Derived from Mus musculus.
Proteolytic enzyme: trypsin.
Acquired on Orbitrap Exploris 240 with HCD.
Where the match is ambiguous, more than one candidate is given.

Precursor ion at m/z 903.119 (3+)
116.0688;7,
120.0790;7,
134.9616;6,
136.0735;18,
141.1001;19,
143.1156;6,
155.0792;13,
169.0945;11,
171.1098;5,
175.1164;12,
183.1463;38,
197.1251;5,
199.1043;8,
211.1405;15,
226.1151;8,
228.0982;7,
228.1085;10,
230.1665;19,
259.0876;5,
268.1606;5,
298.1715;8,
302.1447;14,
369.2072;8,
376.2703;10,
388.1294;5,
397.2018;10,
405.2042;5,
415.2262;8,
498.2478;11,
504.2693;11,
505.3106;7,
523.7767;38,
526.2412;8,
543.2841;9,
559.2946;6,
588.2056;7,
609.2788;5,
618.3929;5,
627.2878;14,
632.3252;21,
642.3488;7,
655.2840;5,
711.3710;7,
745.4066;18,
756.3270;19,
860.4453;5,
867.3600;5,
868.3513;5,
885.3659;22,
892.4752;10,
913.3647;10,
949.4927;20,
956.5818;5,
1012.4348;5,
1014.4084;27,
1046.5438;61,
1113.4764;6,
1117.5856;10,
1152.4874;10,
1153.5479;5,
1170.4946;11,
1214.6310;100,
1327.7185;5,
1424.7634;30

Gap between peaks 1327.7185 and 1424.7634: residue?
The spacing comes out at 97.0449. That corresponds to proline (P), residue mass 97.0528.

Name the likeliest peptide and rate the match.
{"TPVAEEEEEVGIPIPAPGFLQVTER": 0.99}

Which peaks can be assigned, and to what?
175.1164 -> y1; 405.2042 -> y3; 504.2693 -> y4; 632.3252 -> y5; 745.4066 -> y6; 892.4752 -> y7; 949.4927 -> y8; 1046.5438 -> y9; 523.7767 -> y9^2+; 1117.5856 -> y10; 559.2946 -> y10^2+; 1214.6310 -> y11; 1327.7185 -> y12; 1424.7634 -> y13; 199.1043 -> b2; 298.1715 -> b3; 369.2072 -> b4; 498.2478 -> b5; 627.2878 -> b6; 756.3270 -> b7; 885.3659 -> b8; 1014.4084 -> b9; 1113.4764 -> b10; 1170.4946 -> b11; 609.2788 -> b6-H2O; 867.3600 -> b8-H2O; 1152.4874 -> b11-H2O; 171.1098 -> a2; 141.1001 -> int. PA-CO; 155.0792 -> int. PG; 169.0945 -> int. PA; 183.1463 -> int. IP-CO; 197.1251 -> int. PV; 211.1405 -> int. IP; 226.1151 -> int. APG; 259.0876 -> int. EE; 268.1606 -> int. PVA; 302.1447 -> int. PGF; 388.1294 -> int. EEE; 397.2018 -> int. PVAE; 415.2262 -> int. PGFL; 526.2412 -> int. PVAEE; 543.2841 -> int. PGFLQ; 642.3488 -> int. PGFLQV; 655.2840 -> int. PVAEEE; 120.0790 -> F immonium

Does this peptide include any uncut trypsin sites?
No, none.

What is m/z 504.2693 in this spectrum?
Assignment for m/z 504.2693: y4, i.e. the last 4 residues (VTER), charge 1+.

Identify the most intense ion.
m/z 1214.6310 corresponds to y11, i.e. the last 11 residues (PAPGFLQVTER), charge 1+.